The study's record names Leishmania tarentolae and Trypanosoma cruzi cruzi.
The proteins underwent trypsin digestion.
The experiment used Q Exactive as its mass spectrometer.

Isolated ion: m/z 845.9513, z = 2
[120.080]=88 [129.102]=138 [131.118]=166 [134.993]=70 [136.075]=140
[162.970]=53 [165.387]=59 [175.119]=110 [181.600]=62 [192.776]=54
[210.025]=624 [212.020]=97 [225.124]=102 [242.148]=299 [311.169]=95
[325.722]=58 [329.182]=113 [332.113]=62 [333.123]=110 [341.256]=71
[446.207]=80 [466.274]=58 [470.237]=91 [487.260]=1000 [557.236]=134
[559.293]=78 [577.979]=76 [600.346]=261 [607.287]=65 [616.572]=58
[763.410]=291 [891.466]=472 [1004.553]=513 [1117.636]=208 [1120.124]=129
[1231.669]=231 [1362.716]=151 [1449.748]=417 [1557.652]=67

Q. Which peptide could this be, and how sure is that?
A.
#1 LQSMNLIQYIPQSR - near certain

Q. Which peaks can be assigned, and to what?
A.
- y(1), 175.119
- y(4), 487.260
- y(5), 600.346
- y(6), 763.410
- y(7), 891.466
- y(8), 1004.553
- y(9), 1117.636
- y(10), 1231.669
- y(11), 1362.716
- y(12), 1449.748
- b(2), 242.148
- b(3), 329.182
- y(4)-NH3, 470.237
- b(2)-NH3, 225.124
- b(3)-H2O, 311.169
- b(5)-NH3, 557.236
- SMN internal, 333.123
- SMNL internal, 446.207
- immonium Y, 136.075